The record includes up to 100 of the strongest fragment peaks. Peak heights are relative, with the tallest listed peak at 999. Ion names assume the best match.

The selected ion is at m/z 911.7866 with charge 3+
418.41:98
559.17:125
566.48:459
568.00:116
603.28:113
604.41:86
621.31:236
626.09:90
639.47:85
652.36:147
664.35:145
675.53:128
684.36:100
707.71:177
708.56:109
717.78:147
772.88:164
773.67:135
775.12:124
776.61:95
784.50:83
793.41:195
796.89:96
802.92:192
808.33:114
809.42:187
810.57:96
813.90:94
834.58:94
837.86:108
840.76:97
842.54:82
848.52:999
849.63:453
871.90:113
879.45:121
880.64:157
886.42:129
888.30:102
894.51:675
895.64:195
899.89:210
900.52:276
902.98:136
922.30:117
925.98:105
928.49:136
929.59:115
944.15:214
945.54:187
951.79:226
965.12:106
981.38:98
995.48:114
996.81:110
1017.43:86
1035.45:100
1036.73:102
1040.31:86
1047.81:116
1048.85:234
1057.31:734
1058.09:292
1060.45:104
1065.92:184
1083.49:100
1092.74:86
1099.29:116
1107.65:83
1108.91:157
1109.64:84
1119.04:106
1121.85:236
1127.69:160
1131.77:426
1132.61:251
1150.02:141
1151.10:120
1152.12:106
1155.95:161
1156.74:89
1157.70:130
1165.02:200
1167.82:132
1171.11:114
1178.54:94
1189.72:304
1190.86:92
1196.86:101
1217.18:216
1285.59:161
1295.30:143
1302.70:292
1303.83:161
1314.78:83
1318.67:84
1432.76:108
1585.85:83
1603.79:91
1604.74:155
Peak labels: 418.41 -> y4 | 566.48 -> y10 2+ | 621.31 -> b5 | 664.35 -> y6 | 848.52 -> y8 | 849.63 -> y8 isotope | 894.51 -> y16 2+ | 928.49 -> b8-NH3 | 945.54 -> b8 | 951.79 -> y17 2+ | 1035.45 -> b18 2+ | 1057.31 -> y19 2+ | 1107.65 -> y20 2+ | 1131.77 -> y10 | 1132.61 -> y10 isotope | 1189.72 -> b10 | 1190.86 -> b10 isotope | 1302.70 -> b11 or y12
Candidates:
- ELYNTPNLDELENGPWPSFVTGLK (99%)
Chemical formula: C125H185N29O40
Theoretical neutral mass: 2732.3334 Da
Precursor mass error: +1.7 ppm
Share of listed intensity explained: 35%
Precursor neutral mass: 2732.338 Da
Order taken from the database: E1-N4, P6-N7, D9-E10, L11-G14, P15-W16, P17-S18, F19-V20, T21-K24

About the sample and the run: The study covers Bathymodiolus thermophilus and Bathymodiolus azoricus. Conditions of this sample: material: gill tissue. Digestion protease: trypsin. Fragment tolerance: 0.5 m/z.